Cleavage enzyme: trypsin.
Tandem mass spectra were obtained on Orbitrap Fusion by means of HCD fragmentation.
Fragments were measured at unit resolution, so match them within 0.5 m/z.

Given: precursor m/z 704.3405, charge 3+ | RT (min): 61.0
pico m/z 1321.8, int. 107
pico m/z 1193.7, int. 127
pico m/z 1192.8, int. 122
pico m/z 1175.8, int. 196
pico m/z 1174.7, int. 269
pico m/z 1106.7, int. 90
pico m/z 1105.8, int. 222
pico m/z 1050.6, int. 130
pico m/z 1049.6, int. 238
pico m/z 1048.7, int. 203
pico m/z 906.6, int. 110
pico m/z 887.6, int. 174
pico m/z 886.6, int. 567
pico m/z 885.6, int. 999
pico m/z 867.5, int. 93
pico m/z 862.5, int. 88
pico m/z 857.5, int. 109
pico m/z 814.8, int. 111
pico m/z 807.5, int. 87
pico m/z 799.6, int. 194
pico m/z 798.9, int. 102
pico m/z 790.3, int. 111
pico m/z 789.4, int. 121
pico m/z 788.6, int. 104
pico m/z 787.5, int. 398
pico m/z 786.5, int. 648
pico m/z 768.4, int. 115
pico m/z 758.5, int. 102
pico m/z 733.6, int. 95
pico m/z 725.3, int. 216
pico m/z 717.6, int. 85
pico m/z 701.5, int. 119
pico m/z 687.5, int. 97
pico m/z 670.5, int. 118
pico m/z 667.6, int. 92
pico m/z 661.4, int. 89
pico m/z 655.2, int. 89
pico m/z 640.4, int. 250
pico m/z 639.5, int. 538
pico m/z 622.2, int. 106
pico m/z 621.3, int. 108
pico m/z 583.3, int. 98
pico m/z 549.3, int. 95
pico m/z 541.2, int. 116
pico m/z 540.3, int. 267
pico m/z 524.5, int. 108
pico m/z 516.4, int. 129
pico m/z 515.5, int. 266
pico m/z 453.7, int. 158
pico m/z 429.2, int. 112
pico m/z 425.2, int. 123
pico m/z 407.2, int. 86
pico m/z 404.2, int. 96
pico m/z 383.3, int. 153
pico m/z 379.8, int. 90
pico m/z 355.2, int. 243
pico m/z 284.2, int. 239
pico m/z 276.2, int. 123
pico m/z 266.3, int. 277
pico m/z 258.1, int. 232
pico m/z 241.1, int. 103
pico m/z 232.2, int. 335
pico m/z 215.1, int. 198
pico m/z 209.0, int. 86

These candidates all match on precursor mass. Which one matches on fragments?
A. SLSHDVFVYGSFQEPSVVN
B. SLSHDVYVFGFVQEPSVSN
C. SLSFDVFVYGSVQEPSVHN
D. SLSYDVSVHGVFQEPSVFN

A; SLSHDVFVYGSFQEPSVVN. The number of matched b and y ions is 13 for A, 6 for B, 0 for C and 0 for D.

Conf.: near certain, 99%
Fragment annotation:
  232.2 y2
  515.5 y5
  540.3 b5
  639.5 b6
  786.5 b7
  885.6 b8
  1048.7 b9
  1105.8 b10
  1192.8 b11
  670.5 b12++
  867.5 b8-H2O
  661.4 b12-H2O++
  758.5 a7
  541.2 b5 isotope
  640.4 b6 isotope
  787.5 b7 isotope
  886.6 b8 isotope
  1106.7 b10 isotope